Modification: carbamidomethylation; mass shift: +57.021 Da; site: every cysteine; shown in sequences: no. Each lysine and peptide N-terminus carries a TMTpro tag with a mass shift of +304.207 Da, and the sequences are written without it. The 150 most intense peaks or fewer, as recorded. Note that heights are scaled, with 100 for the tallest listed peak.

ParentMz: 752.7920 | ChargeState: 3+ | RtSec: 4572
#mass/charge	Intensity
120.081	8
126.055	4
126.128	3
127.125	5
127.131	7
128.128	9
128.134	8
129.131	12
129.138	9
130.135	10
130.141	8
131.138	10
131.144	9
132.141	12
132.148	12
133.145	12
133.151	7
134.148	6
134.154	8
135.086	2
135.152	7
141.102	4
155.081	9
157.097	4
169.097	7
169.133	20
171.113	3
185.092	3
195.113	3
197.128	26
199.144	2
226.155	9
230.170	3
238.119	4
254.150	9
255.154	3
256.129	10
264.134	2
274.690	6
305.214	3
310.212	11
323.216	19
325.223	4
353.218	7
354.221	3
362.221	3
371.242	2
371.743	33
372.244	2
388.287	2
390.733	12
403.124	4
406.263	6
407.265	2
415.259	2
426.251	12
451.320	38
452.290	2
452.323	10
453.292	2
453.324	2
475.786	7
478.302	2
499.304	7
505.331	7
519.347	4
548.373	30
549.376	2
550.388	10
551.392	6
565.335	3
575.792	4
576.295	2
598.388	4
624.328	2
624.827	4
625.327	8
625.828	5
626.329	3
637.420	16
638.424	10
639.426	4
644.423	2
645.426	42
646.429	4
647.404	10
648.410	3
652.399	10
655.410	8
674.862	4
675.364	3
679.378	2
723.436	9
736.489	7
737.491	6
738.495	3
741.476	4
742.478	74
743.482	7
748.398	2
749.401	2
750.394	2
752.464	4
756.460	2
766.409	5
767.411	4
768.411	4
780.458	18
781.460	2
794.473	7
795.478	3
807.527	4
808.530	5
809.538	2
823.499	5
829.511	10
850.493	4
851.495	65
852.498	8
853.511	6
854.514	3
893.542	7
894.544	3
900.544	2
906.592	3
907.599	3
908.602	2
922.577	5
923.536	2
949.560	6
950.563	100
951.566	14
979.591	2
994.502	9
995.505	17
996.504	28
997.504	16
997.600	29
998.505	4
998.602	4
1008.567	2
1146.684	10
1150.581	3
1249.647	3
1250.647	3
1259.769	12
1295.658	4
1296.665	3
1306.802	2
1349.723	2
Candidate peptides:
* TVFAGAVPVLPASPPPK: 0.99
Mods: only the fixed ones
Elemental formula: C95[13C]14H176N20[15N]4O26
Theoretical neutral mass: 2255.3539 Da
Mass error: +0.1 ppm
Bond coverage: 15 of 16
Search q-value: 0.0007
From protein: Epidermal growth factor receptor substrate 15-like 1 (Eps15l1, Q60902)
Residues: 217-233
Species: Mus musculus
Residues whose order the peaks leave open: P8-V9
Marked peaks: 120.081 immonium F; 126.128 reporter ion; 127.125 reporter ion; 127.131 reporter ion; 128.128 reporter ion; 128.134 reporter ion; 129.131 reporter ion; 129.138 reporter ion; 130.135 reporter ion; 130.141 reporter ion; 131.138 reporter ion; 131.144 reporter ion; 132.141 reporter ion; 132.148 reporter ion; 133.145 reporter ion; 133.151 reporter ion; 134.148 reporter ion; 134.154 reporter ion; 135.152 reporter ion; 141.102 internal PA-CO; 157.097 internal SP-CO; 169.097 internal PA; 169.133 internal VP-CO; 171.113 internal AV; 185.092 internal SP; 195.113 internal PP; 197.128 internal VP; 238.119 internal PAS-H2O; 256.129 internal PAS; 274.690 y2^2+; 305.214 tag ion; 310.212 internal PVL; 323.216 y3^2+; 371.743 y4^2+; 372.244 y4^2+ isotope; 406.263 b1; 407.265 internal PVLP; 415.259 y5^2+; 451.320 y1; 452.323 y1 isotope; 453.324 y1 2nd isotope; 478.302 internal PVLPA; 499.304 y7^2+; 505.331 b2; 548.373 y2; 549.376 y2 isotope; 565.335 internal PVLPAS; 645.426 y3; 646.429 y3 isotope; 652.399 b3; 723.436 b4; 742.478 y4; 743.482 y4 isotope; 752.464 a5; 780.458 b5; 781.460 b5 isotope; 794.473 y14-NH3^2+; 823.499 a6; 829.511 y5; 851.495 b6; 852.498 b6 isotope; 900.544 y6; 950.563 b7; 951.566 b7 isotope; 979.591 y7-H2O; 997.600 y7; 998.602 y7 isotope; 1146.684 b9; 1259.769 b10; 1306.802 y10

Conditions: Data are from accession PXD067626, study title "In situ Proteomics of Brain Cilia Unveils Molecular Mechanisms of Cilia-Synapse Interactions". The sample was sourced from Mus musculus. Digestion enzyme: trypsin. Fragmentation type: HCD.